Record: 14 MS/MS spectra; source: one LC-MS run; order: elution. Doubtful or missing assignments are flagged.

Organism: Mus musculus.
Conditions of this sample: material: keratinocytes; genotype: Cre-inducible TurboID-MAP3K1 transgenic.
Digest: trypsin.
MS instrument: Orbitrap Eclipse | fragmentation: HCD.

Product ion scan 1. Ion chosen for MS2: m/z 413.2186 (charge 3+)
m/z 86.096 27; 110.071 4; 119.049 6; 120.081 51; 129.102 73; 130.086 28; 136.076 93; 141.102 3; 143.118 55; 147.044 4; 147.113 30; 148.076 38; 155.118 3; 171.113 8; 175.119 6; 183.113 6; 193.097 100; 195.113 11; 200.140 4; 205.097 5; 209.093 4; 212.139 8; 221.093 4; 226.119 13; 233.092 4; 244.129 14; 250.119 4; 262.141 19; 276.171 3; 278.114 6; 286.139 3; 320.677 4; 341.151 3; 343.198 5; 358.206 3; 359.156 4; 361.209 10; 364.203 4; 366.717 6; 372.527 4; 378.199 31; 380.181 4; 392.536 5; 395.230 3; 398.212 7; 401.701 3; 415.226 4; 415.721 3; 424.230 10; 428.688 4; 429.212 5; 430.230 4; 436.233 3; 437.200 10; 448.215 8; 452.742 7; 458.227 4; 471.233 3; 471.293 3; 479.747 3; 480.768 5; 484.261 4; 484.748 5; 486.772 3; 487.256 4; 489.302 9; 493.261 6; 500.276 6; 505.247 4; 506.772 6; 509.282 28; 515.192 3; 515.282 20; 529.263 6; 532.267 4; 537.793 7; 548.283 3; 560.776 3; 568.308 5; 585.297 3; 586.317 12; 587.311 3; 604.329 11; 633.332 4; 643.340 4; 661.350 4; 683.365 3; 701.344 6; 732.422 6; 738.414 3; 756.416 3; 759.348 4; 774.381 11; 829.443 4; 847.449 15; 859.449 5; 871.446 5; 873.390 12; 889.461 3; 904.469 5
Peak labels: 147.113 y1+ +K, 262.141 y2+ +D, 361.209 y3+ +V, 489.302 y4+ +K, 604.329 y5+ +D, 732.422 y6+ +K, 366.717 y6++, 847.449 y7+ +D, 424.230 y7++, 480.768 y8++ +I, 509.282 y9++ +G, 221.093 b1+ +(+57.02)-Y, 278.114 b2+ +G, 129.102 y1-H2O+, 130.086 y1-NH3+, 244.129 y2-H2O+, 343.198 y3-H2O+, 471.293 y4-H2O+, 586.317 y5-H2O+, 587.311 y5-NH3+, 358.206 y6-NH3++, 829.443 y7-H2O+, 415.226 y7-H2O++, 415.721 y7-NH3++, 500.276 y9-H2O++, 193.097 a1+, 250.119 a2+, 143.118 internal GI-CO, 171.113 internal GI, 286.139 internal GID, 359.156 internal DKD, 458.227 internal DKVD, 86.096 imm L/I, 136.076 imm Y
Putative peptide: (+57.02)-YGIDKDKVDK - medium
Observed mass: 1236.634 Da

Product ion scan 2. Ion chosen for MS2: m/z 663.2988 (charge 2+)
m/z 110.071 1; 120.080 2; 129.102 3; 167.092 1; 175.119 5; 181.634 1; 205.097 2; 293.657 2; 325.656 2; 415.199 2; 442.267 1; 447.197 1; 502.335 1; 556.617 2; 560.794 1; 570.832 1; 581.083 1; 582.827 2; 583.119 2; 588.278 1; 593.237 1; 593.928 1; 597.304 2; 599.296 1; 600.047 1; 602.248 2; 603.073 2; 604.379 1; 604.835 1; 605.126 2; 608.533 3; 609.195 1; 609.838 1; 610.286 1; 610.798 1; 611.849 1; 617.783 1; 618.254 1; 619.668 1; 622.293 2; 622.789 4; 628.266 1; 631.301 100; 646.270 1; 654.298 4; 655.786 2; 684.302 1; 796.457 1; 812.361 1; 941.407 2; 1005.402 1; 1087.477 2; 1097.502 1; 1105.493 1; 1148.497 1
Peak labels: none
Putative peptide: unknown
Observed mass: 1324.583 Da

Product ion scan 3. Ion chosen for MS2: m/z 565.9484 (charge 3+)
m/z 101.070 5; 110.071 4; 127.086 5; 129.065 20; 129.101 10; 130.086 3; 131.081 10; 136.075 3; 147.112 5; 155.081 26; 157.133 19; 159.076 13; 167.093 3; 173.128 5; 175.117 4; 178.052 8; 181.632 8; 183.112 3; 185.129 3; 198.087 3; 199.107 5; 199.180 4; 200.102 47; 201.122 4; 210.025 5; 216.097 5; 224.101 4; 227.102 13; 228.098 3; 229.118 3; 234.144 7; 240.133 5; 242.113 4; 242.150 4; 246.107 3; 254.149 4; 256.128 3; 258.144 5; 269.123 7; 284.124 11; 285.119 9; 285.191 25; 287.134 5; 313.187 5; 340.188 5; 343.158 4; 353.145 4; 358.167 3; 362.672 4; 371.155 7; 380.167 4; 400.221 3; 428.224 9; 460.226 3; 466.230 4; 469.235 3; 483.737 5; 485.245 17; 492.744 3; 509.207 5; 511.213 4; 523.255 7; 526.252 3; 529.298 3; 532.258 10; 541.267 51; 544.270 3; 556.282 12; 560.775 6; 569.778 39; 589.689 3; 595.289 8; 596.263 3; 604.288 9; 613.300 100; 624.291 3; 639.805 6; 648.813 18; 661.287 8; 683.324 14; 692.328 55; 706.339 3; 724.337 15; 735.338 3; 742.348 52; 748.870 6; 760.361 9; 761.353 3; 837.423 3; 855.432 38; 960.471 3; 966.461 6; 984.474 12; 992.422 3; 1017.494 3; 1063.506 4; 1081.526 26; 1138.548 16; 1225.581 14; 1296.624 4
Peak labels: 147.112 y1+ +K, 234.144 y2+ +S, 428.224 y3+ +H(+57.02), 485.245 y4+ +G, 556.282 y5+ +A, 613.300 y6+ +G, 742.348 y7+ +E, 855.432 y8+ +L, 984.474 y9+ +E, 492.744 y9++, 1081.526 y10+ +P, 541.267 y10++, 1138.548 y11+ +G, 569.778 y11++, 1225.581 y12+ +S, 1296.624 y13+ +A, 648.813 y13++, 692.328 y14++ +S, 748.870 y15++ +I, 129.065 b2+ +AG, 200.102 b3+ +A, 313.187 b4+ +I, 400.221 b5+ +S, 129.101 y1-H2O+, 130.086 y1-NH3+, 595.289 y6-H2O+, 724.337 y7-H2O+, 362.672 y7-H2O++, 837.423 y8-H2O+, 966.461 y9-H2O+, 483.737 y9-H2O++, 1063.506 y10-H2O+, 532.258 y10-H2O++, 560.775 y11-H2O++, 604.288 y12-H2O++, 639.805 y13-H2O++, 683.324 y14-H2O++, 101.070 a2+, 285.191 a4+, 127.086 internal GP-CO, 131.081 internal SA-CO, 155.081 internal GP, 157.133 internal AI-CO, 159.076 internal SA, 173.128 internal IS-CO, 183.112 internal IS-H2O, 185.129 internal AI, 198.087 internal ASG-H2O, 199.107 internal PE-CO, 201.122 internal IS, 216.097 internal ASG, 224.101 internal SGP-H2O, 227.102 internal PE, 228.098 internal SAS-H2O, 242.113 internal SGP, 242.150 internal GAI, 246.107 internal SAS, 284.124 internal GPE, 340.188 internal PEL, 371.155 internal SGPE, 380.167 internal GAGH(+57.02), 526.252 internal PELEG, 110.071 imm H
Putative peptide: AGAISASGPELEGAGH(+57.02)SK - medium
Observed mass: 1694.823 Da

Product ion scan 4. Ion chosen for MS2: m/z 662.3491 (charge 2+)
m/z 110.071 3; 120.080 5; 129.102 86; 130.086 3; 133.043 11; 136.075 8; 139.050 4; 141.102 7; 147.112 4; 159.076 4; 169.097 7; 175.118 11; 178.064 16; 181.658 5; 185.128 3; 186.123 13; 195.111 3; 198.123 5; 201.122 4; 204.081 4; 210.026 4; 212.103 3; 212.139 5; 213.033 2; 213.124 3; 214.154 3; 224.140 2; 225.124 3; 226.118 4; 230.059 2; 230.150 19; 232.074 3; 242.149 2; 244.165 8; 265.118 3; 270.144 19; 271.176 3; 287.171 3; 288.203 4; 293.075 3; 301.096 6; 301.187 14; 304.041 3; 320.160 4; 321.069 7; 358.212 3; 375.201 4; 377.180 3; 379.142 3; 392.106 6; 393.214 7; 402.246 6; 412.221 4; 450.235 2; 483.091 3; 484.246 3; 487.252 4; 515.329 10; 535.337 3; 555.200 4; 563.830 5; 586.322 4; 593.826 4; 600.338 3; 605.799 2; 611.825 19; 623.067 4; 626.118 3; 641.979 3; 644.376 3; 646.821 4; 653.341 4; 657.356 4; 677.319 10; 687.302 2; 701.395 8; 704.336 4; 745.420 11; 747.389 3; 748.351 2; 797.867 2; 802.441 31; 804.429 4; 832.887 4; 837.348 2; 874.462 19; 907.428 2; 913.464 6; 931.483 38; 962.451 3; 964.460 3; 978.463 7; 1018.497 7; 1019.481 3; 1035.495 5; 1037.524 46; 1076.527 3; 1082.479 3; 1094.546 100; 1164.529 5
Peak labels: 175.118 y1+ +R, 288.203 y2+ +L, 402.246 y3+ +N, 515.329 y4+ +L, 701.395 y5+ +E(+57.02), 802.441 y6+ +T, 931.483 y7+ +E, 1094.546 y8+ +Y, 611.825 y9++ +K, 230.150 b2+ +TK, 393.214 b3+ +Y, 271.176 y2-NH3+, 913.464 y7-H2O+, 1076.527 y8-H2O+, 212.139 b2-H2O+, 213.124 b2-NH3+, 375.201 b3-H2O+, 653.341 precursor-H2O++, 136.075 imm Y
Putative peptide: TKYETE(+57.02)LNLR - medium; alternatively TKYE(+57.02)TELNLR - very low
The doubt is over which residue is modified.
Observed mass: 1322.684 Da

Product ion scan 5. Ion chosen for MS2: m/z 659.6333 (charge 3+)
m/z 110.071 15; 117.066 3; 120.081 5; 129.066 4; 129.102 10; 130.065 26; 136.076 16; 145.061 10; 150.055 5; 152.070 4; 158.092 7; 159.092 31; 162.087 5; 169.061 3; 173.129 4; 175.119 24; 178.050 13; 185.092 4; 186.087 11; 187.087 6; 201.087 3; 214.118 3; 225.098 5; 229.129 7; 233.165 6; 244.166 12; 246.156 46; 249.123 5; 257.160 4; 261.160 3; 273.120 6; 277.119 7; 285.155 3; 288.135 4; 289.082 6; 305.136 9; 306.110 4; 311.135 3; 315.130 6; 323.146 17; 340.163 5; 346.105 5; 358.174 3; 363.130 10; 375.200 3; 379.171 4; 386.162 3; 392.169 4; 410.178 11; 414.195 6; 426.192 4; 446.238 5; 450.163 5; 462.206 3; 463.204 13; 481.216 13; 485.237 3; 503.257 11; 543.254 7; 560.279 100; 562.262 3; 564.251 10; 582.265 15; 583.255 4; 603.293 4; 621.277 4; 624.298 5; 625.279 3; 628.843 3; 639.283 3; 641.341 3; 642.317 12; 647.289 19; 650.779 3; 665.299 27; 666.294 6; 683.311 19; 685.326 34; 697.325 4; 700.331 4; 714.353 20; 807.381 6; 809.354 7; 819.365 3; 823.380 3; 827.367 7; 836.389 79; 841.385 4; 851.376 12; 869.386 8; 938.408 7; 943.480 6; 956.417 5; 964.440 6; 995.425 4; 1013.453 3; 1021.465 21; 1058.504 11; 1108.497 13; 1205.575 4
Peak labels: none
Putative peptide: unknown
Observed mass: 1975.878 Da

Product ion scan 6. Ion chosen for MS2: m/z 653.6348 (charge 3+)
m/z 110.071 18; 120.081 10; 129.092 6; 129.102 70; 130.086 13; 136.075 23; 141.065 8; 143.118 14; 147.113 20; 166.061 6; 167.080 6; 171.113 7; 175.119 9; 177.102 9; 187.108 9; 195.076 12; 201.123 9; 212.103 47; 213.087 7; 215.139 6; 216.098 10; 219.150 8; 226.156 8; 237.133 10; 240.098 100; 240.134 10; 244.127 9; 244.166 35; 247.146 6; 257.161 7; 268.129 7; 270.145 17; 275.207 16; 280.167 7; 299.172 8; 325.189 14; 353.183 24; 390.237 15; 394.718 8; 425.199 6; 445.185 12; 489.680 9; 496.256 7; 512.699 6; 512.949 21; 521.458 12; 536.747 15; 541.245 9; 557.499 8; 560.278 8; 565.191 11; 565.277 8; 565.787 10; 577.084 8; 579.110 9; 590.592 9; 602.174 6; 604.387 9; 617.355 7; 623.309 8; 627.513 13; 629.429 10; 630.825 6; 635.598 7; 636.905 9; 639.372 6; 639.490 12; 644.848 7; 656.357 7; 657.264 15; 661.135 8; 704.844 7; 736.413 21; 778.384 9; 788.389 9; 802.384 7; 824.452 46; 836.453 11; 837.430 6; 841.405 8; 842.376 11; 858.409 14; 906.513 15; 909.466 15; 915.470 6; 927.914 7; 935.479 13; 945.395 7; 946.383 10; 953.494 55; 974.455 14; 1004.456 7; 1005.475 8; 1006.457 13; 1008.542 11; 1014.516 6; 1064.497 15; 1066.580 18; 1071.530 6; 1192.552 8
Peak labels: 147.113 y1+ +K, 244.166 y2+ +P, 656.357 y6+, 1014.516 y9+ +KDD, 704.844 y12++ +LSH(+57.02), 778.384 y13++ +F, 858.409 y14++ +C(+57.02), 945.395 b7+, 129.102 y1-H2O+, 130.086 y1-NH3+, 226.156 y2-H2O+, 216.098 a2+, 110.071 imm H, 120.081 imm F
Putative peptide: NEC(+57.02)FLSH(+57.02)KDDSPDLPK - very low; alternatively NEC(+57.02)FLSHKDD(+57.02)SPDLPK - very low; alternatively NEC(+57.02)FLSHKD(+57.02)DSPDLPK - very low
The doubt is over which residue is modified.
Observed mass: 1957.883 Da

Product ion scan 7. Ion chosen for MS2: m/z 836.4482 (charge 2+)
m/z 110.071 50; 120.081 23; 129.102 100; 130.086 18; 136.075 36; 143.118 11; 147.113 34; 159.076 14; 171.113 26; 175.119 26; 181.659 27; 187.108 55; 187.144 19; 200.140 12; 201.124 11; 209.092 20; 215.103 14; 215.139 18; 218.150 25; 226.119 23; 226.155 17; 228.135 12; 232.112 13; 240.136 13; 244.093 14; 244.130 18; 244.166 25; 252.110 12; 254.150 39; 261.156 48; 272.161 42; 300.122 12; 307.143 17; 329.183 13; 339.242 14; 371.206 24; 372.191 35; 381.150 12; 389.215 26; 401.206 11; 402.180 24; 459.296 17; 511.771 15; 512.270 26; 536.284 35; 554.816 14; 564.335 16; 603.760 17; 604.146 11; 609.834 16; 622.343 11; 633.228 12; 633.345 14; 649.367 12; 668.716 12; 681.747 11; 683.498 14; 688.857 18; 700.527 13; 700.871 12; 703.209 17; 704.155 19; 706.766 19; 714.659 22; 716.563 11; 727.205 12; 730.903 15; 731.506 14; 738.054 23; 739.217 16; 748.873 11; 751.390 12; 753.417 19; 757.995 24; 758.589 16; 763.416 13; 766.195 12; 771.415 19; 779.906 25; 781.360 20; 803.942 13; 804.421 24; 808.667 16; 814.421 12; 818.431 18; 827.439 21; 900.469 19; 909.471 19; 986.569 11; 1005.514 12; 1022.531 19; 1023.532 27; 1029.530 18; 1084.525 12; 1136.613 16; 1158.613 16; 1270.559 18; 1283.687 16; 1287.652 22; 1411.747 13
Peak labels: 147.113 y1+ +K, 261.156 y2+ +N, 389.215 y3+ +Q, 536.284 y4+ +F, 649.367 y5+ +I, 763.416 y6+ +N, 900.469 y7+ +H, 171.113 b2+ +IG, 272.161 b3+ +T, 1022.531 b9+, 511.771 b9++, 129.102 y1-H2O+, 130.086 y1-NH3+, 244.130 y2-NH3+, 371.206 y3-H2O+, 372.191 y3-NH3+, 254.150 b3-H2O+, 753.417 b7-H2O+, 1005.514 b9-NH3+, 143.118 a2+, 244.166 a3+, 827.439 precursor-NH3++, 381.150 internal EHN, 401.206 internal GTLE, 110.071 imm H, 120.081 imm F, 512.270 b9++ isotope, 1023.532 b9+ isotope
Putative peptide: IGTLEKEHNIFQNK at M+1 - high
Modifications: none; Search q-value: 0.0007; Source protein: Kinectin (Ktn1, Q61595); Protein positions: 383-396; Observed mass: 1670.882 Da (M+1 peak)

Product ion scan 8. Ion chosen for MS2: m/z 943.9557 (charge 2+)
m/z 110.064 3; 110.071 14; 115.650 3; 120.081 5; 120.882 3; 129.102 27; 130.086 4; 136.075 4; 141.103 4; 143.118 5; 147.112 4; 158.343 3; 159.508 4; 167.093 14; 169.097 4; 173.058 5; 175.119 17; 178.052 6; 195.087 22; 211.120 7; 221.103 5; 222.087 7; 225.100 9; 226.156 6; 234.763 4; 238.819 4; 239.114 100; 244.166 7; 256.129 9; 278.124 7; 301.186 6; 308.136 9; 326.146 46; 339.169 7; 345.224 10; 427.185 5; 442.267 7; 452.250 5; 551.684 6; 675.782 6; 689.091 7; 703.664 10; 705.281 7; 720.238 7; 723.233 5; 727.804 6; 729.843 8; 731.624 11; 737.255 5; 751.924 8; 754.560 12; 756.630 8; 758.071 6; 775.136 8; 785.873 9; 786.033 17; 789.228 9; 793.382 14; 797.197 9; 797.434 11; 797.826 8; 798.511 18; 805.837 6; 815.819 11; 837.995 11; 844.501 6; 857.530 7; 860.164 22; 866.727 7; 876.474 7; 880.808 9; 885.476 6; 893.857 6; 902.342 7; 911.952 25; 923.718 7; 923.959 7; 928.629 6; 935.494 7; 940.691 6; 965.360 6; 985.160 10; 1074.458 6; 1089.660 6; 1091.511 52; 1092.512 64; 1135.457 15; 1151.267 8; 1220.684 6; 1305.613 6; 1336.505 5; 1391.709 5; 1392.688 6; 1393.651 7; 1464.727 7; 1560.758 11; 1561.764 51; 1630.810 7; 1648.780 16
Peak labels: 175.119 y1+ +R, 793.382 y7+, 1091.511 y10+ +PNS, 1560.758 y15+, 239.114 b2+ +TH, 326.146 b3+ +S, 221.103 b2-H2O+, 308.136 b3-H2O+, 211.120 a2+, 256.129 internal SPA, 110.071 imm H, 120.081 imm F, 1092.512 y10+ isotope, 1561.764 y15+ isotope
Putative peptide: THSPASTLPNSPGSTFER at M+1 - medium; alternatively THSPASTLPN(+0.98)SPGSTFER - very low
Deamidation and a 13C precursor both add about 1 Da.
Observed mass: 1885.897 Da (M+1 peak)

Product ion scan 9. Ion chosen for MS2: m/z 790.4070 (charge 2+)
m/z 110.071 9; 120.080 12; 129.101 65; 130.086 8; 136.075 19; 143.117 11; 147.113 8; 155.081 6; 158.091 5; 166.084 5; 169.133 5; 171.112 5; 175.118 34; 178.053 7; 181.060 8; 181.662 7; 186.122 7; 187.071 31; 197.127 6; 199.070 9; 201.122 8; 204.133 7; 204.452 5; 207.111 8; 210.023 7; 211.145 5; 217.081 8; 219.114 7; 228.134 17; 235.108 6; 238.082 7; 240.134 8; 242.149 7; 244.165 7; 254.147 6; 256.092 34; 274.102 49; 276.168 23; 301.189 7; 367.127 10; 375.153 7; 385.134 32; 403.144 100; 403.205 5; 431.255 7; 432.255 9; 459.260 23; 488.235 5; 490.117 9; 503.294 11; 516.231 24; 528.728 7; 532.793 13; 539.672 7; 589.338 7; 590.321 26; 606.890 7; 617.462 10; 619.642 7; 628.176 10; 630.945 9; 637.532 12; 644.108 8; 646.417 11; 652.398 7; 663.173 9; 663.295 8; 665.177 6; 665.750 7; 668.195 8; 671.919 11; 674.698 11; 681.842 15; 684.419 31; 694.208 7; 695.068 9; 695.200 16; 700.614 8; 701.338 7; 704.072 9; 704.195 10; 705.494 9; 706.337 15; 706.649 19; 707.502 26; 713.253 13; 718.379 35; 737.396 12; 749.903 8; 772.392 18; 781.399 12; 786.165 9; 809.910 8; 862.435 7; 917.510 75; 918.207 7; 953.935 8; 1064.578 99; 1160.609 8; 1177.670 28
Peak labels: 175.118 y1+ +R, 276.168 y2+ +T, 432.255 y4+ +GV, 503.294 y5+ +A, 590.321 y6+ +S, 718.379 y7+ +Q, 917.510 y9+ +KA, 459.260 y9++, 1064.578 y10+ +F, 532.793 y10++, 1177.670 y11+ +I, 589.338 y11++, 217.081 b2+ +(+27.99)-ST, 274.102 b3+ +G, 403.144 b4+ +E, 516.231 b5+ +I, 663.295 b6+ +F, 862.435 b8+ +KA, 158.091 y1-NH3+, 772.392 y8-NH3+, 199.070 b2-H2O+, 256.092 b3-H2O+, 385.134 b4-H2O+, 488.235 a5+, 781.399 precursor-H2O++, 187.071 internal GE, 201.122 internal VT, 228.134 internal AGV, 120.080 imm F
Putative peptide: (+27.99)-STGEIFKAQSAGVTR - medium; alternatively S(+27.99)TGEIFKAQSAGVTR - very low
The doubt is over which residue is modified.
Source protein: Calpastatin (Cast, P51125); Protein positions: 335-349; Observed mass: 1578.799 Da

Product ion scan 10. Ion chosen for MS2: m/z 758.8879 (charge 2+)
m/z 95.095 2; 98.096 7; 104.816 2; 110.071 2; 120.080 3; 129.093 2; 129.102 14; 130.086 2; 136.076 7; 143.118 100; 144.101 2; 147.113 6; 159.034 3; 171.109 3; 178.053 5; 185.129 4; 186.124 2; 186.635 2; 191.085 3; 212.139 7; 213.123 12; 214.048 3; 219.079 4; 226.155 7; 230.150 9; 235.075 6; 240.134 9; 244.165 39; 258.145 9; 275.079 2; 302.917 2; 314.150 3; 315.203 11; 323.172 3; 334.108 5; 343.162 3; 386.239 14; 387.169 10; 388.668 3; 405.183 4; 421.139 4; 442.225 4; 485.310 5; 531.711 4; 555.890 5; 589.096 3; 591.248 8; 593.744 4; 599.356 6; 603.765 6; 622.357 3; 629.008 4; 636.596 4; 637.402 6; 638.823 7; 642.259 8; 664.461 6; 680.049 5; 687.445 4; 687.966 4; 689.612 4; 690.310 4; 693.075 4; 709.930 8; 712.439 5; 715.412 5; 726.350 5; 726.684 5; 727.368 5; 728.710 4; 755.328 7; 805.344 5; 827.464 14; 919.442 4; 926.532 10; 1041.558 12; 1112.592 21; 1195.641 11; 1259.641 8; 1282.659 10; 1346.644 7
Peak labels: 147.113 y1+ +K, 244.165 y2+ +P, 315.203 y3+ +A, 386.239 y4+ +A, 485.310 y5+ +V, 599.356 y6+ +N, 712.439 y7+ +L, 827.464 y8+ +D, 926.532 y9+ +V, 1041.558 y10+ +D, 1112.592 y11+ +A, 1259.641 y12+ +M(+15.99), 1346.644 y13+ +S, 171.109 b1+ +(+57.02)-I, 258.145 b2+ +S, 405.183 b3+ +M(+15.99), 591.248 b5+ +AD, 690.310 b6+ +V, 805.344 b7+ +D, 129.102 y1-H2O+, 130.086 y1-NH3+, 226.155 y2-H2O+, 1195.641 y12-CH4SO+, 1282.659 y13-CH4SO+, 240.134 b2-H2O+, 387.169 b3-H2O+, 143.118 a1+, 230.150 a2+, 191.085 internal M(+15.99)A-CO, 219.079 internal M(+15.99)A, 235.075 internal SM(+15.99), 334.108 internal M(+15.99)AD, 343.162 internal DLN, 421.139 internal SM(+15.99)AD
Putative peptide: (+57.02)-ISM(+15.99)ADVDLNVAAPK - fairly high
Modifications: carbamidomethylation on the N-terminus and oxidation on M3; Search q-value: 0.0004; Source protein: AHNAK nucleoprotein (Ahnak, E9Q616); Protein positions: 575-588; Observed mass: 1515.761 Da

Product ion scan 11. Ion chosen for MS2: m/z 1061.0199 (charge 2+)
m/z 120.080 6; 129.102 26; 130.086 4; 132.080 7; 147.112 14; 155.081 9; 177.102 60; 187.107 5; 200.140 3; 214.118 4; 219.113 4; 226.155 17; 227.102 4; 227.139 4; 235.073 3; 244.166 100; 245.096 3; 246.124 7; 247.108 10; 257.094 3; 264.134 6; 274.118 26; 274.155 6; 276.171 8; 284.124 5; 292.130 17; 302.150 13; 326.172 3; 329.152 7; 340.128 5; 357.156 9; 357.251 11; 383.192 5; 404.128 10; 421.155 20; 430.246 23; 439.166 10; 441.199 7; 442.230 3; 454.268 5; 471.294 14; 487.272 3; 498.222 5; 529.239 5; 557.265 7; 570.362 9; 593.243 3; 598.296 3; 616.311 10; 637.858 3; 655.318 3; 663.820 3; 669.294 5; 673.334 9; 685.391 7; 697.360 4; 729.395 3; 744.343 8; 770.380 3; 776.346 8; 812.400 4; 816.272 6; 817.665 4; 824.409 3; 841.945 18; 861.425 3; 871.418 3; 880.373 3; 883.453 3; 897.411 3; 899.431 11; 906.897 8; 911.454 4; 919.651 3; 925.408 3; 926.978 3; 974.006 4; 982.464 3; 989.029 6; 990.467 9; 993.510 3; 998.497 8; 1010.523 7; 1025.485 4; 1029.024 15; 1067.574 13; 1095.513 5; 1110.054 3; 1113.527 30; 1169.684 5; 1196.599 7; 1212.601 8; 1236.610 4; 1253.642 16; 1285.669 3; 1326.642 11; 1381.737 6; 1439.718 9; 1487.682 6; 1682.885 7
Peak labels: 147.112 y1+ +K, 244.166 y2+ +P, 357.251 y3+ +L, 471.294 y4+ +N, 570.362 y5+ +V, 685.391 y6+ +D, 1067.574 y10+, 1253.642 y12+ +GE, 1381.737 y13+ +K, 1682.885 y16+ +PGF, 841.945 y16++, 292.130 b2+ +(+57.02)-FS, 439.166 b3+ +M(+15.99), 593.243 b5+ +PG, 669.294 b12++, 776.346 b14++ +VD, 129.102 y1-H2O+, 130.086 y1-NH3+, 226.155 y2-H2O+, 227.139 y2-NH3+, 454.268 y4-NH3+, 1236.610 y12-NH3+, 274.118 b2-H2O+, 421.155 b3-H2O+, 529.239 b5-CH4SO+, 861.425 b8-CH4SO+, 990.467 b9-CH4SO+, 1487.682 b14-CH4SO+, 177.102 a1+, 264.134 a2+, 1029.024 precursor-CH4SO++, 155.081 internal PG, 214.118 internal VN, 227.102 internal PE, 235.073 internal SM(+15.99), 245.096 internal M(+15.99)P, 276.171 internal FK, 284.124 internal EGP, 302.150 internal PGF, 326.172 internal PEV, 383.192 internal GPEV, 430.246 internal PGFK, 441.199 internal PEVD, 442.230 internal DVNL, 487.272 internal PGFKG, 616.311 internal PGFKGE, 120.080 imm F
Putative peptide: (+57.02)-FSM(+15.99)PGFKGEGPEVDVNLPK - medium
Observed mass: 2120.025 Da

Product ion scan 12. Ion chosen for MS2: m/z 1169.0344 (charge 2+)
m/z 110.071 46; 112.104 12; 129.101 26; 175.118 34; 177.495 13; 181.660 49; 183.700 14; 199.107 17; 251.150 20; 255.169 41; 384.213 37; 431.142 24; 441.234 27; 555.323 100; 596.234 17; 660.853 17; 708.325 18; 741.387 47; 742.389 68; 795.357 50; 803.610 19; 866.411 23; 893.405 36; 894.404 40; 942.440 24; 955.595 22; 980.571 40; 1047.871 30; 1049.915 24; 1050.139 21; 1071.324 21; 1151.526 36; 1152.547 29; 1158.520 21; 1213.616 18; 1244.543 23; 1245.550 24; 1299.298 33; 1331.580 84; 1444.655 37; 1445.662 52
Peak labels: 175.118 y1+ +R, 708.325 y7+, 795.357 y8+ +S, 942.440 y9+ +F, 1244.543 y12+ +SSQ, 1331.580 y13+ +S, 1444.655 y14+ +L, 255.169 b2+ +(+27.99)-LL, 384.213 b3+ +E, 441.234 b4+ +G, 893.405 b8+, 431.142 internal EGED, 110.071 imm H, 894.404 b8+ isotope, 1245.550 y12+ isotope, 1445.662 y14+ isotope
Putative peptide: (+27.99)-LLEGEDAHLSSSQFSSGSQSSR - low
Observed mass: 2336.054 Da

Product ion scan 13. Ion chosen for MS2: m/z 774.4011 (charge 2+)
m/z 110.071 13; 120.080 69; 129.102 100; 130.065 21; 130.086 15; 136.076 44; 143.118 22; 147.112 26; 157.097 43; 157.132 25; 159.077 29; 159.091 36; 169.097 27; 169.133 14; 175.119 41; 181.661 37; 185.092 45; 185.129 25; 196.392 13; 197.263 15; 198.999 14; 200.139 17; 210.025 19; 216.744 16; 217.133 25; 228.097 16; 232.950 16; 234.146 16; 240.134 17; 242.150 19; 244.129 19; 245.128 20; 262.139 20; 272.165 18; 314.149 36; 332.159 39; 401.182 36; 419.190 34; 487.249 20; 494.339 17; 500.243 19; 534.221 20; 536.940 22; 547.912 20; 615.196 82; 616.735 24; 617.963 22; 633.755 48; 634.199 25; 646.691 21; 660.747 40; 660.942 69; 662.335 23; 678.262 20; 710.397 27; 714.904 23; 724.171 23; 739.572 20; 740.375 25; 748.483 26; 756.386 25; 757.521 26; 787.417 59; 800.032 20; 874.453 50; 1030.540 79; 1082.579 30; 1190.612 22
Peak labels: 147.112 y1+ +K, 262.139 y2+ +S(+27.99), 787.417 y7+, 874.453 y8+ +S, 1030.540 y10+ +GV, 185.092 b2+ +SP, 332.159 b3+ +F, 419.190 b4+ +S, 129.102 y1-H2O+, 130.086 y1-NH3+, 244.129 y2-H2O+, 314.149 b3-H2O+, 401.182 b4-H2O+, 157.097 a2+, 120.080 imm F
Putative peptide: SPFSVGVSPSLDLS(+27.99)K - medium; alternatively SPFSVGVSPS(+27.99)LDLSK - very low
The doubt is over which residue is modified.
Source protein: Filamin-A (Flna, Q8BTM8); Protein positions: 959-973; Observed mass: 1546.788 Da

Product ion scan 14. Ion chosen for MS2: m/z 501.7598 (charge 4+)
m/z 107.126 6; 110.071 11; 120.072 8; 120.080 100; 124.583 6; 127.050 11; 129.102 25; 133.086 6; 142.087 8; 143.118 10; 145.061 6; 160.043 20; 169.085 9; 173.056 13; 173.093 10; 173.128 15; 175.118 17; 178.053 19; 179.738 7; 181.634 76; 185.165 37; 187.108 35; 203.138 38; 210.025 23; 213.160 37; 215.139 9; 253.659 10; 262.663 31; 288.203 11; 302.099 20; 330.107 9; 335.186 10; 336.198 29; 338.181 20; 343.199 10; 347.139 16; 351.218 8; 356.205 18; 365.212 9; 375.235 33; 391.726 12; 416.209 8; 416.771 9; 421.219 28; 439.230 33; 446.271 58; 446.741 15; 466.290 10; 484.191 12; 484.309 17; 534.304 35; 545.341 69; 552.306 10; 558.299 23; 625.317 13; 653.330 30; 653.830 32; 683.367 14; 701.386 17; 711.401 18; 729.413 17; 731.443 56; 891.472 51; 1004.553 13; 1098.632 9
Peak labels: 175.118 y1+ +R, 288.203 y2+ +L, 375.235 y3+ +S, 446.271 y4+ +A, 545.341 y5+ +V, 731.443 y6+ +K(+58.01), 891.472 y7+ +C(+57.02), 1004.553 y8+ +L, 653.330 y11++ +GDE, 338.181 b3+ +SLH, 439.230 b4+ +T, 552.306 b5+ +L, 558.299 y9-H2O++, 421.219 b4-H2O+, 534.304 b5-H2O+, 173.128 a2+, 145.061 internal GD-CO, 173.056 internal GD, 215.139 internal TL, 302.099 internal GDE, 347.139 internal C(+57.02)K(+58.01), 110.071 imm H, 120.080 imm F, 653.830 y11++ isotope
Putative peptide: SLHTLFGDELC(+57.02)K(+58.01)VASLR - medium
Observed mass: 2003.010 Da